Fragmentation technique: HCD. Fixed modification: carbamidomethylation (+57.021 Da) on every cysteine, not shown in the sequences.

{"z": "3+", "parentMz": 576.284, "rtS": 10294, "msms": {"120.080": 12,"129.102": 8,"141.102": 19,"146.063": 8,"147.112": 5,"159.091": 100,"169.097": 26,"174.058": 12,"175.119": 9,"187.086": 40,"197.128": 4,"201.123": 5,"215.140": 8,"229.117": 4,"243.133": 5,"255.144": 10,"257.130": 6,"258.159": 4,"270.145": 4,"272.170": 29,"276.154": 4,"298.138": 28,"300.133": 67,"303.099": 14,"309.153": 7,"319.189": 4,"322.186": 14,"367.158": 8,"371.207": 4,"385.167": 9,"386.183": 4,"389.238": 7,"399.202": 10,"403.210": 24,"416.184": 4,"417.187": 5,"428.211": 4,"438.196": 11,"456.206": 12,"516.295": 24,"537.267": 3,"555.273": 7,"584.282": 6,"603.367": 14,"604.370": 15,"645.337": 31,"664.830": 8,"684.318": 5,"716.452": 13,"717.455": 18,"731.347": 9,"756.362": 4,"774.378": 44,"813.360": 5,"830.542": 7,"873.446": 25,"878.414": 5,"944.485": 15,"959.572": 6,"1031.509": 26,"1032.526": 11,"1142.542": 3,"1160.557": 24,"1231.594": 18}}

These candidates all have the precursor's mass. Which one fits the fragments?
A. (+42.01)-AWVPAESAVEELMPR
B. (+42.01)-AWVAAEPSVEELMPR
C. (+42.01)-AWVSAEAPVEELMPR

The peptide is (+42.01)-AWVPAESAVEELMPR (A). Matches (b and y ions) = 14 for A, 10 for B and 10 for C.

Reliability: 99%
Annotation: y1 (175.119) | y2 (272.170) | y3 (403.210) | y4 (516.295) | y5 (645.337) | y6 (774.378) | y7 (873.446) | y8 (944.485) | y9 (1031.509) | y10 (1160.557) | y11 (1231.594) | y12++ (664.830) | b2 (300.133) | b3 (399.202) | y2-NH3 (255.144) | y3-NH3 (386.183) | y6-H2O (756.362) | y10-H2O (1142.542) | a3 (371.207) | internal PA-CO (141.102) | internal PA (169.097) | internal VP (197.128) | internal VE-CO (201.123) | internal EL-CO (215.140) | internal VE (229.117) | internal EL (243.133) | internal PAE (298.138) | internal PAESA (456.206) | internal PAESAV (555.273) | immonium W (159.091)